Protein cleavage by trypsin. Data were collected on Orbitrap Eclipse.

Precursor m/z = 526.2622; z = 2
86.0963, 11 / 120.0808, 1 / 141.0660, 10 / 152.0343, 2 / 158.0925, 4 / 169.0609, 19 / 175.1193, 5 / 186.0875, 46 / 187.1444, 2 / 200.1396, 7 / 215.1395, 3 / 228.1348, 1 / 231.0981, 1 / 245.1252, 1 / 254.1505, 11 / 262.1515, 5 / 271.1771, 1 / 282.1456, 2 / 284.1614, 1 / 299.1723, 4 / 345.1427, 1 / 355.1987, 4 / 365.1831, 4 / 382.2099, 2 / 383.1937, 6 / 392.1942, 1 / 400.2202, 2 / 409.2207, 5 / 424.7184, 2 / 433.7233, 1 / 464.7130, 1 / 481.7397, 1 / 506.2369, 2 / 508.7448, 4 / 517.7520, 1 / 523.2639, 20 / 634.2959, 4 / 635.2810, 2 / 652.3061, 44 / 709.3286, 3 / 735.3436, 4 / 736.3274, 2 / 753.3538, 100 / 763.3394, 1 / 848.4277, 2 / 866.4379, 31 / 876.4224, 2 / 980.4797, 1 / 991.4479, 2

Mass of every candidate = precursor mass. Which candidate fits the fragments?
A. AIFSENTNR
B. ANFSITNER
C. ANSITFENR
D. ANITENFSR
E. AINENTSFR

D: ANITENFSR. b and y ions matched: 2 for A, 5 for B, 5 for C, 12 for D and 5 for E.

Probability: 0.99
Fragment assignments:
175.12: y1
262.15: y2
409.22: y3
523.26: y4
652.31: y5
753.35: y6
866.44: y7
433.72: y7^2+
980.48: y8
186.09: b2
299.17: b3
400.22: b4
245.13: y2-NH3
392.19: y3-NH3
506.24: y4-NH3
634.30: y5-H2O
635.28: y5-NH3
735.34: y6-H2O
736.33: y6-NH3
848.43: y7-H2O
424.72: y7-H2O^2+
481.74: y8-H2O^2+
169.06: b2-NH3
282.15: b3-NH3
382.21: b4-H2O
383.19: b4-NH3
158.09: a2
271.18: a3
517.75: precursor-NH3^2+
187.14: internal IT-CO
200.14: internal NI-CO
215.14: internal IT
228.13: internal NI
231.10: internal TE
345.14: internal TEN
86.10: imm. L/I
120.08: imm. F